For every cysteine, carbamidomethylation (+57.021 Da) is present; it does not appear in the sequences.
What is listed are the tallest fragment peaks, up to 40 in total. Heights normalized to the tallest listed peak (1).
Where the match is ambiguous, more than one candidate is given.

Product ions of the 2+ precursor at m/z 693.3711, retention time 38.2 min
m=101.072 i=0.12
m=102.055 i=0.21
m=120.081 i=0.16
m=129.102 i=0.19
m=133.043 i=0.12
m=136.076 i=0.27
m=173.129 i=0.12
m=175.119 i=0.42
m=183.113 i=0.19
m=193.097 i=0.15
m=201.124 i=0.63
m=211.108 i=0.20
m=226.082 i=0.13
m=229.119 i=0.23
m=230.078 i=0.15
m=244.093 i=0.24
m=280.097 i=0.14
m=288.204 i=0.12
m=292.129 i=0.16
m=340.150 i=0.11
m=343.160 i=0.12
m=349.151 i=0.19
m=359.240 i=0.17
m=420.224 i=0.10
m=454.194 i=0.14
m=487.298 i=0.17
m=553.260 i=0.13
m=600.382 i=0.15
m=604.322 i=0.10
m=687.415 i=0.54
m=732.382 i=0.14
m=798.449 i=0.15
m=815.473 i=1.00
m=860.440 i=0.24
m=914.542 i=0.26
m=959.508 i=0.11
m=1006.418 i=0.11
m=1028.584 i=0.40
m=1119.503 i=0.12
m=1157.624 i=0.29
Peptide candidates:
  EVENVQSLQAIR [99%]
PTMs: none
Precursor mass error: -2.4 ppm
Cleavages seen: 10 of 11
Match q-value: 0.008
Measured neutral mass: 1384.728 Da
Specificity: one end was not made by the enzyme
Fragment annotation: 101.072 -> imm. Q; 102.055 -> a1; 175.119 -> y1; 201.124 -> a2; 211.108 -> b2-18; 226.082 -> internal EN-18; 229.119 -> b2; 244.093 -> internal EN; 288.204 -> y2; 340.150 -> b3-18; 343.160 -> internal VEN; 359.240 -> y3; 454.194 -> b4-18; 487.298 -> y4; 553.260 -> b5-18; 600.382 -> y5; 687.415 -> y6; 798.449 -> y7-17; 815.473 -> y7; 914.542 -> y8; 1028.584 -> y9; 1157.624 -> y10

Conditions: Digestion enzyme: trypsin. Mass spectrometer: Q Exactive HF.